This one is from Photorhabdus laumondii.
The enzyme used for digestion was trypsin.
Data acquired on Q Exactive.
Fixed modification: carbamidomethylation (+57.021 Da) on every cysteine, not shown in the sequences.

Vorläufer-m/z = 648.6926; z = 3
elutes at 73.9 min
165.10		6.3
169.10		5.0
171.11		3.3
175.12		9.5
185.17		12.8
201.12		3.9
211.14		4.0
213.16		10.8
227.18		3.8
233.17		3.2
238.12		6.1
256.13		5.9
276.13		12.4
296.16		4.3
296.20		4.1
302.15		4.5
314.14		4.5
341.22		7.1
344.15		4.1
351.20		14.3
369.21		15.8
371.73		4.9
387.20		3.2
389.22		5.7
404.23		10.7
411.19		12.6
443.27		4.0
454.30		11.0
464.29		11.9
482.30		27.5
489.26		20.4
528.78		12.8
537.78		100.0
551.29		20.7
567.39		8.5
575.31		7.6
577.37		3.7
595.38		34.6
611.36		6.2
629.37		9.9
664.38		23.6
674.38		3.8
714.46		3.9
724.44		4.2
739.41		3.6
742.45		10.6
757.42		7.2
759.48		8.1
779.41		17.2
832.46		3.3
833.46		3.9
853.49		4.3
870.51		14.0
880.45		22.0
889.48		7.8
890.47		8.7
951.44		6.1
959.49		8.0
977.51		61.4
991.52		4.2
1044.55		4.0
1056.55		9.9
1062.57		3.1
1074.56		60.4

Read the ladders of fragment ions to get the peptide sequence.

The precursor ion at m/z 648.6926 carries charge 3+, so its neutral mass is 1943.056 Da.

y ions: C-terminus first, starting mass water plus a proton (19.018):
y1 175.12: +156.10 = R
y3 404.23: +229.11 = a gap that fits Q + T (order open)
y4 551.29: +147.06 = F
y5 664.38: +113.09 = L/I
y6 779.41: +115.03 = D
y7 880.45: +101.04 = T
y8 977.51: +97.06 = P
y9 1074.56: +97.05 = P
Last y -> MH+ (whole peptide): 869.50 = an unread stretch

b series (read from the N-terminus; start 1.007, a proton):
b2 211.14: +210.13 = a gap that fits L/I + P (order open)
b4 369.21: +158.07 = a gap that fits A + S, or G + T (order open)
b5 482.30: +113.09 = L/I
b6 595.38: +113.08 = L/I
b7 742.45: +147.07 = F
b8 870.51: +128.06 = Q

These singly charged ions give only part of the sequence: {210.13}{158.07}LLFQPPTDLF{229.11}R. Read L as L or I.

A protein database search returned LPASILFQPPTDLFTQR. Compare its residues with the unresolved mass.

210.13 Da is LP, whose residues add up to 210.137.
158.07 Da is AS, whose residues add up to 158.069.
229.11 Da is TQ, whose residues add up to 229.106.
Peptide mass: 1943.052 Da (calculated).

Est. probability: 99%
Explained peaks: 169.10 -> int. PA, 175.12 -> y1, 201.12 -> int. SI, 211.14 -> b2, 227.18 -> int. IL, 238.12 -> int. PAS-18, 256.13 -> int. PAS, 276.13 -> int. FQ, 296.16 -> int. PPT, 314.14 -> int. PTD, 341.22 -> a4, 351.20 -> b4-18, 369.21 -> b4, 387.20 -> y3-17, 389.22 -> int. LFQ, 404.23 -> y3, 411.19 -> int. PPTD, 454.30 -> a5, 464.29 -> b5-18, 482.30 -> b5, 489.26 -> y8^2+, 528.78 -> y9-18^2+, 537.78 -> y9^2+, 551.29 -> y4, 567.39 -> a6, 577.37 -> b6-18, 595.38 -> b6, 629.37 -> int. PASILF, 664.38 -> y5, 714.46 -> a7, 724.44 -> b7-18, 742.45 -> b7, 779.41 -> y6, 870.51 -> b8, 880.45 -> y7, 959.49 -> y8-18, 977.51 -> y8, 1056.55 -> y9-18, 1074.56 -> y9